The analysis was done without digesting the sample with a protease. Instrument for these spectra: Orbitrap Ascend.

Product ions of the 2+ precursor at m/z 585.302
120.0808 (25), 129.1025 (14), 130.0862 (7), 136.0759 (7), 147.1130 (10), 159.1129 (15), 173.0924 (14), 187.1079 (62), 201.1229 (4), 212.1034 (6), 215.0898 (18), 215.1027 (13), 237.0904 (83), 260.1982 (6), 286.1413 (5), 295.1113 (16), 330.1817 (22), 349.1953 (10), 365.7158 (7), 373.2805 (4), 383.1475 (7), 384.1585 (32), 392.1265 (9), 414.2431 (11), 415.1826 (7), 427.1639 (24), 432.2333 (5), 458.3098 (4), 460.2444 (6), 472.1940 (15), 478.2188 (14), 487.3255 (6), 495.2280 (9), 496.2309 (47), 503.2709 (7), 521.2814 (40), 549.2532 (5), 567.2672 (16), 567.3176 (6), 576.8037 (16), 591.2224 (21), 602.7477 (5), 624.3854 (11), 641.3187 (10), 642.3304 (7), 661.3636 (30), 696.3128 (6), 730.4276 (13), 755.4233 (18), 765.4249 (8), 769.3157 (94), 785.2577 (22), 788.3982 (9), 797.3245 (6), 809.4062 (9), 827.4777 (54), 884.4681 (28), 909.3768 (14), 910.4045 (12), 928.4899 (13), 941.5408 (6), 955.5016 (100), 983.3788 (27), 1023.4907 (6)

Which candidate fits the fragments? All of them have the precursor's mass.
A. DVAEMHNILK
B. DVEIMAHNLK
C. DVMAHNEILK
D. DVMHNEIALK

Final answer: A, DVAEMHNILK.

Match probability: 99%
Fragment assignments: 147.1130: y1, 260.1982: y2, 373.2805: y3, 487.3255: y4, 624.3854: y5, 755.4233: y6, 884.4681: y7, 955.5016: y8, 215.1027: b2, 286.1413: b3, 415.1826: b4, 797.3245: b7, 910.4045: b8, 1023.4907: b9, 129.1025: y1-H2O, 130.0862: y1-NH3, 187.1079: a2, 383.1475: int. MHN, 496.2309: int. MHNI